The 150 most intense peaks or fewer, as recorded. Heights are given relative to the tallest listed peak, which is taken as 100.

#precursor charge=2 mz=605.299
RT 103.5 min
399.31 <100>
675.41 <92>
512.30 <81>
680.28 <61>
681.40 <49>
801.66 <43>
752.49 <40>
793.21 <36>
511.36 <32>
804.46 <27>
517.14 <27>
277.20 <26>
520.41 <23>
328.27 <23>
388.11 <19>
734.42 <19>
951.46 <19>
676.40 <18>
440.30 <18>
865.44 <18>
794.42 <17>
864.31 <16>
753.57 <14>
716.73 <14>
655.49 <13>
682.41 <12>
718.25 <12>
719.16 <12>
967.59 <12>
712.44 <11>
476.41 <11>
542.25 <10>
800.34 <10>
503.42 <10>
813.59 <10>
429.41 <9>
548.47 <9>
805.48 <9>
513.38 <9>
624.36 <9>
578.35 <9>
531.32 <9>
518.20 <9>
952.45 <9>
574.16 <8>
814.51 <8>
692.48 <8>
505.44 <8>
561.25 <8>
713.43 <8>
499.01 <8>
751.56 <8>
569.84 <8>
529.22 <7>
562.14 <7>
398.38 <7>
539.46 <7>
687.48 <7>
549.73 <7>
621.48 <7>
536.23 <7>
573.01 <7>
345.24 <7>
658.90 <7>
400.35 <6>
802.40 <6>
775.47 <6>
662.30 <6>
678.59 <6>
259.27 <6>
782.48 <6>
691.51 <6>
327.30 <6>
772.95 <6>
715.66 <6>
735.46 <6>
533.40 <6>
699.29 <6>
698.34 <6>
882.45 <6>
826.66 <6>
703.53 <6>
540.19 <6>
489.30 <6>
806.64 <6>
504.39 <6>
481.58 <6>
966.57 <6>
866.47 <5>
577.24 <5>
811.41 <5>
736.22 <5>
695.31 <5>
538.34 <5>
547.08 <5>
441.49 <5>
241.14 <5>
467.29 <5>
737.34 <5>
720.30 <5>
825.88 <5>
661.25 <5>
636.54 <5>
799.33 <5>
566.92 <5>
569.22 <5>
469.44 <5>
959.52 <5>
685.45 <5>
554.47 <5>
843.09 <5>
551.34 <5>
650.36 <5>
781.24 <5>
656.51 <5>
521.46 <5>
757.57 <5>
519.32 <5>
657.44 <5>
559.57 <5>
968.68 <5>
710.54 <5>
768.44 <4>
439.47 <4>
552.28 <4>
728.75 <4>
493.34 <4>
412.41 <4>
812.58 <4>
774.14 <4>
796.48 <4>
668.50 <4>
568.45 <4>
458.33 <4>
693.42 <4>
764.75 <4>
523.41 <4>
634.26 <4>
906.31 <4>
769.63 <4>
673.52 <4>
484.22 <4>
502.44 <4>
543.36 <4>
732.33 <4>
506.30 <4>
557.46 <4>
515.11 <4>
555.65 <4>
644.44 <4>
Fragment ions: [(328.27, "y2 +FR[Label:13C(6)]"), (399.31, "y3 +A"), (512.30, "y4 +I"), (675.41, "y5 +Y"), (804.46, "y6 +E"), (951.46, "y7 +F"), (476.41, "y7++"), (698.34, "b5"), (811.41, "b6 +I"), (882.45, "b7 +A"), (241.14, "b2-H2O"), (388.11, "b3-H2O"), (517.14, "b4-H2O"), (680.28, "b5-H2O"), (864.31, "b7-H2O"), (400.35, "y3 13C"), (513.38, "y4 13C"), (518.20, "b4-H2O 13C"), (676.40, "y5 13C"), (805.48, "y6 13C"), (952.45, "y7 13C")]
Peptide: EEFEYIAFR[Label:13C(6)]
ID confidence: 0.99
Molecular formula: C51[13C]6H78N12O17 | Calculated mass: 1208.5809 Da | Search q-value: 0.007

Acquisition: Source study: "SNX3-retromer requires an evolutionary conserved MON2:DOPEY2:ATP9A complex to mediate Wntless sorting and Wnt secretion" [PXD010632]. The origin of the sample is Homo sapiens. Conditions of this sample: strain: RPE-1; material: cell lysate; extract: GFP nanotrap immunoprecipitation; silac channels: GFP (light), GFP-SNX3 (medium), GFP-SNX12 (heavy). The digestion used trypsin. The spectra come from LTQ Orbitrap Velos, and fragmentation was by CID. Expect fragment mass errors of up to 0.5 m/z.